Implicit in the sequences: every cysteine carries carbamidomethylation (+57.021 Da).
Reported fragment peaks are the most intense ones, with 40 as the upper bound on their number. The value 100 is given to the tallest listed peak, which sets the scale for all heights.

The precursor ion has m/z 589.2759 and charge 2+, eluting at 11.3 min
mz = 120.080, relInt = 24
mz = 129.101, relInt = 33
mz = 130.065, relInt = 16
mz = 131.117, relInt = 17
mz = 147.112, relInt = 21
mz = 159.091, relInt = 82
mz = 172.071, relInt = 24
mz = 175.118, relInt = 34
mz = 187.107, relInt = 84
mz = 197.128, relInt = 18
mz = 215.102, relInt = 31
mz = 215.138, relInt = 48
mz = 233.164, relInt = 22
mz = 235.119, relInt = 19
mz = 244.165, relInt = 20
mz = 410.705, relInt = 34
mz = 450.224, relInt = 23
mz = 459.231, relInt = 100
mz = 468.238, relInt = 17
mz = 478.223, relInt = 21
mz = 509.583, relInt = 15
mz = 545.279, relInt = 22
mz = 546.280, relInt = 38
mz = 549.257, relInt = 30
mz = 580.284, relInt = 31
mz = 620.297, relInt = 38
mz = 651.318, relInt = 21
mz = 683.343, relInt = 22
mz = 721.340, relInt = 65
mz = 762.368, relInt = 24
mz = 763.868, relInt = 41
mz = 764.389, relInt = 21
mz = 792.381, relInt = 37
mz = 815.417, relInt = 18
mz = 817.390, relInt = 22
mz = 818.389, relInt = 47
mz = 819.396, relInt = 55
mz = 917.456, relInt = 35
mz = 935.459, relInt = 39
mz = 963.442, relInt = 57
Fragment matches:
175.118  y(1)+
187.107  a(2)+
215.102  b(2)+
478.223  y(4)+
549.257  y(5)+
620.297  y(6)+
721.340  y(7)+
792.381  y(8)+
963.442  y(10)+
ID: DVGNATAASTDR
Confidence: 99%
Molecular formula: C45H76N16O21
Theoretical neutral mass: 1176.5371 Da
Precursor mass error: +0.1 ppm
Explained intensity: 29%
Observed mass: 1176.537 Da

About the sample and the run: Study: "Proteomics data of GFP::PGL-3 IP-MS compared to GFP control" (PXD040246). Organism of origin: Caenorhabditis elegans. Conditions of this sample: material: embryos; treatment: heat stress (26 °C); extract: GFP-Trap immunoprecipitation. Protease for the digest: trypsin. Instrument and fragmentation method: Orbitrap Exploris 480, HCD.